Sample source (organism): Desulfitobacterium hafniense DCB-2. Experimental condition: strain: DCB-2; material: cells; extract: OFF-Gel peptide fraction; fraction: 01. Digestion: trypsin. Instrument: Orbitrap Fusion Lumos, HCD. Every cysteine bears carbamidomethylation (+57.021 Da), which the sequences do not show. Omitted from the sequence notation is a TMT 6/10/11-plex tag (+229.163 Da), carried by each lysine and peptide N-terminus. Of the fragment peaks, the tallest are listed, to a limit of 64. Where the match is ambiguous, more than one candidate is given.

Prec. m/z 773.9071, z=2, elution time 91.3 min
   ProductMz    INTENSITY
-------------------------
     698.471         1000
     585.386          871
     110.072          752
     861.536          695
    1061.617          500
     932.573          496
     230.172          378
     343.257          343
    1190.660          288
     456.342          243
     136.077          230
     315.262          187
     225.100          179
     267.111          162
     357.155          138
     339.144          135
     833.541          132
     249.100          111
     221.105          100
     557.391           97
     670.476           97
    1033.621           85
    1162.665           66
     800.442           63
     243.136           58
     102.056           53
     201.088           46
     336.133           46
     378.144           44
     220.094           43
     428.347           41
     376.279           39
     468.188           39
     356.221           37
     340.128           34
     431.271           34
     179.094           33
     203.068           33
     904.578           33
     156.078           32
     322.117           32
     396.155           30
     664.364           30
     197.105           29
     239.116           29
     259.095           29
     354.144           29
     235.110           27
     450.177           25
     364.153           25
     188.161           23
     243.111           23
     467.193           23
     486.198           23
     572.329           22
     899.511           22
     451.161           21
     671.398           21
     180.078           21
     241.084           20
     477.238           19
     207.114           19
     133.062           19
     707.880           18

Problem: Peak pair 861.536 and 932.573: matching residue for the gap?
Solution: Between the peaks lies a gap of 71.037, matching alanine (A), for which the residue mass is 71.037.

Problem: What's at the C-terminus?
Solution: The residue is asparagine (N).

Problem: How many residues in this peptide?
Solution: The peptide has 11 residues.

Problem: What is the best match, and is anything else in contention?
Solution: {"IIELYAEEHSN": "99%"}

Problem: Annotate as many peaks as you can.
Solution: 102.056 is immonium E, 110.072 is immonium H, 133.062 is y1, 136.077 is immonium Y, 197.105 is internal HS-CO, 201.088 is internal AE, 203.068 is y2-NH3, 207.114 is internal YA-CO, 220.094 is y2, 225.100 is internal HS, 230.172 is cleaved tag, 235.110 is internal YA, 239.116 is internal EH-CO, 241.084 is internal EE-H2O, 243.136 is internal IE, 249.100 is internal EH-H2O, 259.095 is internal EE, 267.111 is internal EH, 315.262 is a1, 336.133 is internal EHS-H2O, 339.144 is y3-H2O, 340.128 is y3-NH3, 343.257 is b1, 354.144 is internal EHS, 356.221 is internal IEL, 357.155 is y3, 364.153 is internal YAE, 378.144 is internal EEH-H2O, 396.155 is internal EEH, 428.347 is a2, 456.342 is b2, 467.193 is internal AEEH, 468.188 is y4-H2O, 477.238 is internal ELYA, 486.198 is y4, 557.391 is a3, 585.386 is b3, 664.364 is b9++, 670.476 is a4, 698.471 is b4, 707.880 is b10++, 833.541 is a5, 861.536 is b5, 904.578 is a6, 932.573 is b6, 1033.621 is a7, 1061.617 is b7, 1162.665 is a8, 1190.660 is b8

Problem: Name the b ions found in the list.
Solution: b1, b2, b3, b4, b5, b6, b7, b8, b9 and b10.

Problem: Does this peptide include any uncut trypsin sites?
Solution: None present.

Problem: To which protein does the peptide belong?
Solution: Peptidase T (pepT, B8G1J0), residues 400 to 410.